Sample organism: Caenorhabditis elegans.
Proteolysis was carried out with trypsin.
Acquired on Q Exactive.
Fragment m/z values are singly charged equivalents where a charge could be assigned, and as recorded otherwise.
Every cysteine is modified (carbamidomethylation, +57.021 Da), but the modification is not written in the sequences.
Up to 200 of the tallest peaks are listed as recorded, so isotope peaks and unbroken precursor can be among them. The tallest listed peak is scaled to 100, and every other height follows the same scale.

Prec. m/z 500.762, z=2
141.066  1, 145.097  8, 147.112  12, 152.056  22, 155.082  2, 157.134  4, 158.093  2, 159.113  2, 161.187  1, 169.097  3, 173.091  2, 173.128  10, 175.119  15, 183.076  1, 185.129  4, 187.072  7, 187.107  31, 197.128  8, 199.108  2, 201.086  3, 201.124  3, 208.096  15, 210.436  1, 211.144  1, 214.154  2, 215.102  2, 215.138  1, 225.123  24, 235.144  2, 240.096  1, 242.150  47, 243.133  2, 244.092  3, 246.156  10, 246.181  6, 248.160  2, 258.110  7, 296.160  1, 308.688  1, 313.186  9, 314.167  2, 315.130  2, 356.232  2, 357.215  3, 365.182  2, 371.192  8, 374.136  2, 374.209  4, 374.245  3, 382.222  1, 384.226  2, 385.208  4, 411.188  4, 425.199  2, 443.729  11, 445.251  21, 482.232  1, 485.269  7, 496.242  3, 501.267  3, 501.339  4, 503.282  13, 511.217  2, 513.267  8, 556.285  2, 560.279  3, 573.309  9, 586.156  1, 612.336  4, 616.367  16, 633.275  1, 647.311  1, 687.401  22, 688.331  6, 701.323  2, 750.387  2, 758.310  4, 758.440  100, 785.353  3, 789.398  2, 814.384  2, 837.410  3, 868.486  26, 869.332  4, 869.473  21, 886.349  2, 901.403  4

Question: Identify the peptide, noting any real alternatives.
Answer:
1. QLADQAQAR (near certain, 99%)

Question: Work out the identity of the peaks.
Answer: 158.093 = y1-NH3, 175.119 = y1, 214.154 = a2, 225.123 = b2-NH3, 242.150 = b2, 246.156 = y2, 296.160 = b3-NH3, 313.186 = b3, 315.130 = int ADQ, 374.209 = y3, 411.188 = b4-NH3, 445.251 = y4, 556.285 = y5-NH3, 573.309 = y5, 688.331 = y6

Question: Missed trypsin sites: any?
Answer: Count: 0.

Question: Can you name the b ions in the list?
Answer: b2 and b3.

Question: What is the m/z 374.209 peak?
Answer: The peak at m/z 374.209 belongs to y3, i.e. the last 3 residues (QAR), charge 1+.

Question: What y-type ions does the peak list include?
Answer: y1, y2, y3, y4, y5 and y6.